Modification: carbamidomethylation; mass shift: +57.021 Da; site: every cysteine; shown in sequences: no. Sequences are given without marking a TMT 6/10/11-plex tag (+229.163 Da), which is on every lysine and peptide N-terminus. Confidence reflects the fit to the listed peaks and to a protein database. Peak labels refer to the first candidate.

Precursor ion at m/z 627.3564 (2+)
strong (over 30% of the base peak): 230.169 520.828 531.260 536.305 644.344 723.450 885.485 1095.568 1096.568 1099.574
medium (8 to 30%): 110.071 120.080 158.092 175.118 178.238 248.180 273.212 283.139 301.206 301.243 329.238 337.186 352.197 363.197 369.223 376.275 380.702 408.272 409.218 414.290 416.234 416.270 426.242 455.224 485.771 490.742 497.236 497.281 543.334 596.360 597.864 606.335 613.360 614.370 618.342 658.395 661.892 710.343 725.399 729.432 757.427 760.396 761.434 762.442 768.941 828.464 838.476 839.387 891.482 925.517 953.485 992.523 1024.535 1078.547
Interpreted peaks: y1 +R at 175.12; y3 +PP at 369.22; y4 +G at 426.24; y5 +A at 497.28; y7 +IL at 723.45; y8 +D at 838.48; b1 +A at 301.21; b2 +D at 416.23; b3 +D at 531.26; b4 +I at 644.34; b5 +L at 757.43; b6 +A at 828.46; b7 +G at 885.49; y1-NH3 at 158.09; y3-NH3 at 352.20; y4-NH3 at 409.22; a1 at 273.21; a5 at 729.43; whole tag at 230.17
Best hit: ADDILAGPPR - high, 99%
Mods: only the fixed ones | Formula: C52[13C]4H93N14[15N]O17 | Calculated mass: 1252.6978 Da | Matched intensity: 40% | Organism: Felis catus | Order taken from the database: none
Looks chimeric with: ALEAFETSR (2+), giving y3 at 363.20; b2 at 414.29; b3 at 543.33; b4 at 614.37; y6 at 710.34; b5 at 761.43; y7 at 839.39

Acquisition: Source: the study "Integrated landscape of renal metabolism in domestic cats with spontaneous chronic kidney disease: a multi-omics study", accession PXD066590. The sample originates from Felis catus. Conditions of this sample: material: kidney cortex. The enzyme used for digestion was trypsin. Acquired on Orbitrap Fusion Lumos.